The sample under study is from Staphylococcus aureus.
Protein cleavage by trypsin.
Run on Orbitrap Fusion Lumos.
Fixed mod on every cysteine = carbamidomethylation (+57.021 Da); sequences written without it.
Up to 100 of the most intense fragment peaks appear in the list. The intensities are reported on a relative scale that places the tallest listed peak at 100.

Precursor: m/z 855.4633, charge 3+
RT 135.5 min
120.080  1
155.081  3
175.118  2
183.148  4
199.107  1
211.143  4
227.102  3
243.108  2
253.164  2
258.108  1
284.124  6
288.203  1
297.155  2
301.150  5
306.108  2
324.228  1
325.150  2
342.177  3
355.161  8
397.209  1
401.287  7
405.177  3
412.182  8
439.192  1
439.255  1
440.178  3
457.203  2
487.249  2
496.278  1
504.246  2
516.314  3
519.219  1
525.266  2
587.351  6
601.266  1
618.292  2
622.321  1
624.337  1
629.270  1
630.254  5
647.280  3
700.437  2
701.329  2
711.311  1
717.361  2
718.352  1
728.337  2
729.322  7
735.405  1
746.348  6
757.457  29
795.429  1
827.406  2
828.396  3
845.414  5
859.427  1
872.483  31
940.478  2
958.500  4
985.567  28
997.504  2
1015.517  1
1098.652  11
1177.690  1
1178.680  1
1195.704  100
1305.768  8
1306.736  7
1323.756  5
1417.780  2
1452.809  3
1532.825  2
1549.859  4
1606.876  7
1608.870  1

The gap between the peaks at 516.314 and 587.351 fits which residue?
For a gap of 71.037, the match is alanine (A), with residue mass 71.037.

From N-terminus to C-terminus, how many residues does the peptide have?
Its length is 23 residues.

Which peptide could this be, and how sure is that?
QNVDW(kyn)VVIGPEQPLIDGLADILR (highly likely)

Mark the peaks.
y11	1195.704
y8	872.483
y7	757.457
y9	985.567
y10	1098.652
int(PEQ)	355.161
int(GPEQ)	412.182
b6-NH3	729.322
y15	1606.876
y3	401.287
y12-NH3	1306.736
int(GPE)	284.124
b6	746.348
y5	587.351
b7	845.414
y12	1323.756
b5-NH3	630.254
y14	1549.859
int(PL)	211.143
b8	958.500
int(PL-CO)	183.148
int(PE)	227.102
b7-NH3	828.396
int(GP)	155.081
b4-NH3	440.178
b5	647.280
y13	1452.809
int(VDW(kyn))	405.177
y4	516.314
b3	342.177
int(DW(kyn))	306.108
b3-NH3	325.150
int(VDW(kyn)V)	504.246
y1	175.118
b7-H2O	827.406
b6-H2O	728.337
y14-NH3	1532.825
b2	243.108
b9-H2O	997.504
b4	457.203
y6	700.437
y11-NH3	1178.680
a6	718.352
b9	1015.517
int(PLIDG)	496.278
b5-H2O	629.270
int(EQ)	258.108
int(PLID)	439.255
int(NVDW(kyn))	519.219
b4-H2O	439.192
y2	288.203
int(PE-CO)	199.107
y11-H2O	1177.690
y15-NH3++	795.429
int(PLI)	324.228
int(IGPE)	397.209

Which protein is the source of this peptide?
Phosphoribosylamine--glycine ligase (purD, P65895), residues 62 to 84.

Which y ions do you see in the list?
y1, y2, y3, y4, y5, y6, y7, y8, y9, y10, y11, y12, y13, y14 and y15.

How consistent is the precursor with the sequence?
Error in ppm: +1.4 (calculated m/z 855.4621).